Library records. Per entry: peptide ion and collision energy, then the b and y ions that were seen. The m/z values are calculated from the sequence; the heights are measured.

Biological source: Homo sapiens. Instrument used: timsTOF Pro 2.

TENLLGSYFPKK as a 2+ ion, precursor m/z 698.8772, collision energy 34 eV
-----
939.5298 999 "y(8)+"
345.1405 730 "b(3)+"
826.4457 575 "y(7)+"
458.2245 483 "b(4)+"
682.3923 466 "y(5)+"
275.2078 416 "y(2)+"
1052.6139 399 "y(9)+"
878.4254 395 "b(8)+"
571.3086 336 "b(5)+"
519.3289 319 "y(4)+"
1166.6569 315 "y(10)+"
372.2605 298 "y(3)+"
1250.6416 239 "b(11)+"
1025.4939 235 "b(9)+"
769.4243 151 "y(6)+"
1122.5466 38 "b(10)+"
-----

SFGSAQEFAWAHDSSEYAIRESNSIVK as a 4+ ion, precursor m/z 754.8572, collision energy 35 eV
-----
953.4687 999 "y(17)++"
292.1292 810 "b(3)+"
854.3679 799 "b(8)+"
450.1983 738 "b(5)+"
1155.5612 666 "y(20)++"
1082.0269 588 "y(19)++"
932.5160 527 "y(8)+"
640.3539 522 "y(11)++"
748.3912 483 "y(13)++"
1319.5803 466 "b(12)+"
707.2995 422 "b(7)+"
1329.5782 394 "b(24)++"
235.1077 372 "b(2)+"
-----

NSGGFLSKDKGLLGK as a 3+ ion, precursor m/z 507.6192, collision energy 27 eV
-----
603.3663 999 "y(11)++"
703.9037 882 "y(14)++"
546.2776 817 "b(11)++"
487.3239 751 "y(5)+"
529.8320 729 "y(10)++"
631.8770 722 "y(12)++"
660.3877 635 "y(13)++"
858.5407 627 "y(8)+"
615.4188 591 "y(6)+"
316.1252 583 "b(4)+"
429.7740 576 "y(8)++"
317.2183 335 "y(3)+"
473.2900 73 "y(9)++"
-----

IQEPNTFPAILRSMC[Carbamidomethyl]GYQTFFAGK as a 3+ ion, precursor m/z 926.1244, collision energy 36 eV
-----
371.1925 999 "b(3)+"
927.4570 803 "b(8)+"
589.7686 770 "y(10)++"
1268.1116 614 "y(22)++"
973.9844 594 "y(17)++"
242.1499 574 "b(2)+"
925.4580 500 "y(16)++"
1203.5903 412 "y(21)++"
1111.5782 364 "b(10)+"
830.4043 344 "b(7)+"
1047.5186 189 "y(18)++"
683.3359 128 "b(6)+"
1309.5704 61 "y(11)+"
-----

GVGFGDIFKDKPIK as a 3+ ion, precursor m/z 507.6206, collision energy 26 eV
-----
682.8823 999 "y(12)++"
875.5349 127 "y(7)+"
988.6190 126 "y(8)+"
357.2496 107 "y(3)+"
485.3446 96 "y(4)+"
260.1969 91 "y(2)+"
654.3715 81 "y(11)++"
580.8373 79 "y(10)++"
728.4665 77 "y(6)+"
552.3266 69 "y(9)++"
1160.6674 68 "y(10)+"
494.8131 66 "y(8)++"
438.2711 58 "y(7)++"
600.3715 57 "y(5)+"
-----